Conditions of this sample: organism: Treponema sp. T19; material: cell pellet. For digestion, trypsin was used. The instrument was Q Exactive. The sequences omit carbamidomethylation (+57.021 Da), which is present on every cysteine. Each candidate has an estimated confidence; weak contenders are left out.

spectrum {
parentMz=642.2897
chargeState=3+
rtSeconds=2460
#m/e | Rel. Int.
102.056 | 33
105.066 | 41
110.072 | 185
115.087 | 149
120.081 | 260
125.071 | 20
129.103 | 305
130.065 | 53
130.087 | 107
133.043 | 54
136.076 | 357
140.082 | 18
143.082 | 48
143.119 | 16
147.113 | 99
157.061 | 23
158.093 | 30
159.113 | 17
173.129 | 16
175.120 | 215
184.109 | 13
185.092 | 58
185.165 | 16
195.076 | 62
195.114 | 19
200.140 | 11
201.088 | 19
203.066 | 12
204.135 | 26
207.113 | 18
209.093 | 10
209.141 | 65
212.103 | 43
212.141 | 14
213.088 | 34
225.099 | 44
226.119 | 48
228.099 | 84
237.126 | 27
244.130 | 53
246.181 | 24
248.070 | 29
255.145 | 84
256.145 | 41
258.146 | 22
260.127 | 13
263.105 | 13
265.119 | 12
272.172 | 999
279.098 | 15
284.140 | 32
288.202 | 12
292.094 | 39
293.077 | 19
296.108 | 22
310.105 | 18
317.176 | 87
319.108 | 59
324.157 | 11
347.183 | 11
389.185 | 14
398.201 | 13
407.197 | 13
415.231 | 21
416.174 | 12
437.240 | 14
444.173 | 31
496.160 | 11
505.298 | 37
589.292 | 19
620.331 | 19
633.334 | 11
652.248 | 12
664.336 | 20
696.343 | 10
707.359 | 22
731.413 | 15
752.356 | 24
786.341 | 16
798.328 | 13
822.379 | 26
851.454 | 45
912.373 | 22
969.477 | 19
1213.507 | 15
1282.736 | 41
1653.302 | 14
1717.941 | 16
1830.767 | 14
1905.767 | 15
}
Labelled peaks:
147.113 → y1 +K
246.181 → y2 +V
159.113 → y3²⁺ +A
505.298 → y5 +TS
620.331 → y6 +N[Deamidated]
707.359 → y7 +S
822.379 → y8 +D
1213.507 → y11 +DEF
143.082 → b2 +AA
129.103 → y1-H2O
130.087 → y1-NH3
125.071 → b2-H2O
115.087 → a2
258.146 → int. SAV
102.056 → immonium E
120.081 → immonium F
136.076 → immonium Y
Proposed peptide: AAYDKYDEFDSN[Deamidated]TSAVK
Chance of being right: 95%
Monoisotopic mass: 1923.8374 Da
Matched intensity: 32%
Bond coverage: 9 of 16
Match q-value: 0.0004
From protein: Lipoprotein (HMPREF9195_01508, A0AA87NQS1)